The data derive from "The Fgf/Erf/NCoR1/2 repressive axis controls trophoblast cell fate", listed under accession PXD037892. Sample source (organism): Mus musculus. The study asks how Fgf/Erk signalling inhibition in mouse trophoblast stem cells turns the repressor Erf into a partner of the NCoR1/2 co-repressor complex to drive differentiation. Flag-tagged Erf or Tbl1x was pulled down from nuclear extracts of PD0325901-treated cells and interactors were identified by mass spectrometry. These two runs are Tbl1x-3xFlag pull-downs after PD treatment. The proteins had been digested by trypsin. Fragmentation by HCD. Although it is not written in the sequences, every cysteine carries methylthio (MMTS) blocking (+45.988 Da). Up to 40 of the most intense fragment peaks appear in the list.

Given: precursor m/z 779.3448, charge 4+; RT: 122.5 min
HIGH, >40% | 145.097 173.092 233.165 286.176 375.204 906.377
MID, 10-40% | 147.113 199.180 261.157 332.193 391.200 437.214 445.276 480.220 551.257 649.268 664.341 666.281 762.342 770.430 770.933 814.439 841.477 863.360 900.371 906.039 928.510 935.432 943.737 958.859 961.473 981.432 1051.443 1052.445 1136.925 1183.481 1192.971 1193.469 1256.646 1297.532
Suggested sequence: TALLESDEHTCPTCHQNDVSPDALIANK
Conf.: 90%
PTMs: only the fixed ones; Formula: C127H204N36O47S4; Calculated mass: 3113.3562 Da; Precursor mass error: -2.0 ppm; Share of listed intensity explained: 47%; Cleavages seen: 10 of 27; Taxon: Mus musculus; Order not shown by the fragments: T1-A2, E5-Q16, N17-V19, P21-L24
Labelled peaks: 145.097 = a2; 147.113 = y1; 173.092 = b2; 261.157 = y2; 286.176 = b3; 332.193 = y3; 445.276 = y4; 841.477 = y8; 906.039 = y24^3; 906.377 = y24^3 13C; 928.510 = y9; 943.737 = y25^3; 981.432 = y26^3; 1051.443 = y19-NH3^2; 1256.646 = y12